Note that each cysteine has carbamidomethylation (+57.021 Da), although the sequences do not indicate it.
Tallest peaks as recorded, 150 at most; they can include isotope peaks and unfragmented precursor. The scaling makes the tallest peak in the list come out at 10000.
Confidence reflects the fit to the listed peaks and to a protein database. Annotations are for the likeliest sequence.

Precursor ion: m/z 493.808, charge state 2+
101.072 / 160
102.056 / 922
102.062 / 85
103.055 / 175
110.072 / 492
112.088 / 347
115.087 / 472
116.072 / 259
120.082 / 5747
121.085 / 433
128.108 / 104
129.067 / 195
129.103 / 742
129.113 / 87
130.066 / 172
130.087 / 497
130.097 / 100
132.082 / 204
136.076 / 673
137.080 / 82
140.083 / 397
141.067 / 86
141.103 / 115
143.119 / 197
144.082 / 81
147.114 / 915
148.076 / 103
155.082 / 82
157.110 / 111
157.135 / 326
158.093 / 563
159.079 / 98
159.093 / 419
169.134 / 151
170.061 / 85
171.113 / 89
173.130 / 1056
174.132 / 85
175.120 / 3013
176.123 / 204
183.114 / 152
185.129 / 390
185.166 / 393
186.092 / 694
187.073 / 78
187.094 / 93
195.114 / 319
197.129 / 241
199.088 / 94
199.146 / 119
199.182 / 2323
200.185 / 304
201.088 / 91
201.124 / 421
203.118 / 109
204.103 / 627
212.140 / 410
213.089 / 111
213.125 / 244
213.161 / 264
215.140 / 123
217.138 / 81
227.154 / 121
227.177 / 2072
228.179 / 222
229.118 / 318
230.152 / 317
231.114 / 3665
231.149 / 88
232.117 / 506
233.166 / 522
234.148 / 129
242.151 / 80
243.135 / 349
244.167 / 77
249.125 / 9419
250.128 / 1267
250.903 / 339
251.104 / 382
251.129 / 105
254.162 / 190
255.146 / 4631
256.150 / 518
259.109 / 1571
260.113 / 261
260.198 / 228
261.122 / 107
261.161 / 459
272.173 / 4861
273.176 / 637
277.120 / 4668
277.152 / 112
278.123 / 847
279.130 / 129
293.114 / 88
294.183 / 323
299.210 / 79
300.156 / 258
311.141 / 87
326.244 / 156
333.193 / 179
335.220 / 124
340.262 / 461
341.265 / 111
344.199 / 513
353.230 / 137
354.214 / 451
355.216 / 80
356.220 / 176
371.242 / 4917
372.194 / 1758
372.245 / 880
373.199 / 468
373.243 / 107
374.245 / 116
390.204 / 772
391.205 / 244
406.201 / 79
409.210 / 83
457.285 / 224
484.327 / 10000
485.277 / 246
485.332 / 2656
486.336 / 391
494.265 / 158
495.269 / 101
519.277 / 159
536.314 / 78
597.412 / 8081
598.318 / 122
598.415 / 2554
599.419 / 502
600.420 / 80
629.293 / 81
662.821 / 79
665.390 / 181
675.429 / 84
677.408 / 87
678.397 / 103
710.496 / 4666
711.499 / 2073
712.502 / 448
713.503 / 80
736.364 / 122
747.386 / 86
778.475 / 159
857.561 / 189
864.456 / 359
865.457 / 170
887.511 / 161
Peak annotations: 102.056 = a1; 112.088 = imm R-NH3; 120.082 = imm F; 121.085 = imm F isotope; 129.113 = imm R; 157.110 = y1-H2O; 158.093 = y1-NH3; 169.134 = int(VP-CO); 175.120 = y1; 176.123 = y1 isotope; 185.166 = int(LV-CO); 197.129 = int(VP); 199.182 = int(LL-CO); 200.185 = int(LL-CO) isotope; 213.161 = int(LV); 227.177 = int(LL); 228.179 = int(LL) isotope; 233.166 = int(FL-CO); 249.125 = a2; 250.128 = a2 isotope; 251.129 = a2 2nd isotope; 254.162 = y2-H2O; 255.146 = y2-NH3; 256.150 = y2-NH3 isotope; 259.109 = b2-H2O; 260.113 = b2-H2O isotope; 261.161 = int(FL); 272.173 = y2; 273.176 = y2 isotope; 277.120 = b2; 278.123 = b2 isotope; 279.130 = b2 2nd isotope; 299.210 = y5 2+; 326.244 = int(LLV); 340.262 = int(LLL); 341.265 = int(LLL) isotope; 353.230 = y3-H2O; 354.214 = y3-NH3; 355.216 = y3-NH3 isotope; 371.242 = y3; 372.194 = b3-H2O; 372.245 = y3 isotope; 373.199 = b3-H2O isotope; 374.245 = int(FLL); 390.204 = b3; 391.205 = b3 isotope; 484.327 = y4; 485.277 = b4-H2O; 485.332 = y4 isotope; 486.336 = y4 2nd isotope; 597.412 = y5; 598.415 = y5 isotope; 599.419 = y5 2nd isotope; 600.420 = y5 3rd isotope; 710.496 = y6; 711.499 = y6 isotope; 712.502 = y6 2nd isotope; 713.503 = y6 3rd isotope; 857.561 = y7
Candidate: EFLLLVPR - 0.99
Calculated mass: 985.5961 Da
Matched intensity: 79%
Bond coverage: 7 of 7
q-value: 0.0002
From protein: Mitochondrial thiamine pyrophosphate carrier 1 (CAALFM_C209510CA, Q59YC3)
Protein positions: 174-181
Measured neutral mass: 985.601 Da

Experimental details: The sample under study is from Candida albicans. Sample conditions: material: isolated mitochondria; extract: FASP trypsin digest. Digestion of the proteins employed trypsin. For these measurements the instrument was LTQ Orbitrap Elite and fragmentation was done by HCD.